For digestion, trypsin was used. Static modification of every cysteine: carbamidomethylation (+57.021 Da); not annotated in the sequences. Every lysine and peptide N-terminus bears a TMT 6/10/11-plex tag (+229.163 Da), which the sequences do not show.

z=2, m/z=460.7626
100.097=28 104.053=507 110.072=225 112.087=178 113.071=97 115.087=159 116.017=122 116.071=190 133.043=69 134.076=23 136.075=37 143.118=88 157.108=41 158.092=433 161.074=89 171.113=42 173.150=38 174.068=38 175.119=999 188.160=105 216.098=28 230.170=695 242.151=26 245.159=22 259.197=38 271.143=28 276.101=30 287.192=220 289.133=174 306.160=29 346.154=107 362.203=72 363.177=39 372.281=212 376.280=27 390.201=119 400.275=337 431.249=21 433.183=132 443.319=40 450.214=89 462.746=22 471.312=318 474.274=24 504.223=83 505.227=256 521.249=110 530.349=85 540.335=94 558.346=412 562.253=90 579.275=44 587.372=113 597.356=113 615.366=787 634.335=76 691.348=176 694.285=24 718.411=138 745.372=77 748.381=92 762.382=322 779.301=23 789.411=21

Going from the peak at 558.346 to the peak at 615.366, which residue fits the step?
Peak-to-peak difference 57.020; matches glycine (G), residue mass 57.021.

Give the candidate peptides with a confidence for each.
  GIASGMR, 0.99

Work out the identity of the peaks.
104.053 imm. M, 112.087 imm. R-17, 157.108 y(1)-18, 158.092 y(1)-17, 175.119 y(1), 216.098 ASG internal, 230.170 intact tag, 259.197 a(1), 276.101 SGM internal, 287.192 b(1), 289.133 y(2)-17, 306.160 y(2), 346.154 y(3)-17, 363.177 y(3), 372.281 a(2), 400.275 b(2), 433.183 y(4)-17, 443.319 a(3), 450.214 y(4), 471.312 b(3), 504.223 y(5)-17, 521.249 y(5), 530.349 a(4), 540.335 b(4)-18, 558.346 b(4), 587.372 a(5), 597.356 b(5)-18, 615.366 b(5), 634.335 y(6)

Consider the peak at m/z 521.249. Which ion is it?
The ion observed at m/z 521.249 is y(5). It represents the last 5 residues (ASGMR), charge 1+.

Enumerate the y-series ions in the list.
y1, y2, y3, y4, y5 and y6.